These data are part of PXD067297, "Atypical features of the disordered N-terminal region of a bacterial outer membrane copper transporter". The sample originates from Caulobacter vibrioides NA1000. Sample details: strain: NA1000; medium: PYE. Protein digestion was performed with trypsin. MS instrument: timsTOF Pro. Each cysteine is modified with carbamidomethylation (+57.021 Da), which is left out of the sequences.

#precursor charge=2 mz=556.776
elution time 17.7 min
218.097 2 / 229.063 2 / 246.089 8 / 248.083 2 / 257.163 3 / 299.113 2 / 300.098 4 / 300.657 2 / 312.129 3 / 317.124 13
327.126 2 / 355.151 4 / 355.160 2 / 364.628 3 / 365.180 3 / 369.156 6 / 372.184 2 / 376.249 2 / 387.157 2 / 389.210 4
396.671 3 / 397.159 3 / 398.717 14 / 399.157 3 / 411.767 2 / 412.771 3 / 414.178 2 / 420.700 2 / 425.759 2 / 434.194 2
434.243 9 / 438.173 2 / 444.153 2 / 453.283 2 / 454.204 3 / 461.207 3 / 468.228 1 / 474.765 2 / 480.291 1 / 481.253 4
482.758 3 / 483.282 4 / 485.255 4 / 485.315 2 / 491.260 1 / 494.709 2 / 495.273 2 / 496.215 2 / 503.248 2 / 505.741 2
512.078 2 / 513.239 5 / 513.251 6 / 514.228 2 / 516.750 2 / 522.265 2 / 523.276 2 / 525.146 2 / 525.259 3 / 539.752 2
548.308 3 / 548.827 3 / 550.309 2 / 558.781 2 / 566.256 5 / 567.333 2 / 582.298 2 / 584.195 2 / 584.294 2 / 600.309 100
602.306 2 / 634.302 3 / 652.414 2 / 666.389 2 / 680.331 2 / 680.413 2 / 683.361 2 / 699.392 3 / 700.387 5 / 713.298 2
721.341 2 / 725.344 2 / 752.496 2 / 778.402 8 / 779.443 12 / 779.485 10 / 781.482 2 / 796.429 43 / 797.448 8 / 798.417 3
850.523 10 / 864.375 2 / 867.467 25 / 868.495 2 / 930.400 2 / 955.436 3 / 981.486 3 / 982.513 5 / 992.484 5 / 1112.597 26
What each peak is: y3 389.210, y4 503.248, y5 600.309, y5++ 300.657, y6 699.392, y7 796.429, y7++ 398.717, y8 867.467, y8++ 434.243, y9++ 491.260, b2 246.089, b3 317.124, b4 414.178, b5 513.251, y3-NH3 372.184, b2-NH3 229.063, b3-H2O 299.113, b3-NH3 300.098, b4-NH3 397.159, b5-NH3 496.215, a2 218.097, a5 485.255, PNNQ internal 454.204, PVPNN internal 522.265
Peptide candidates: {"MNAPVPNNQK": "very high, 99%"}
Modified residues: none | Chemical formula: C46H77N15O15S | Share of listed intensity explained: 51% | Bond coverage: 7 of 9 | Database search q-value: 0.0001 | Organism: Caulobacter vibrioides | Measured neutral mass: 1111.537 Da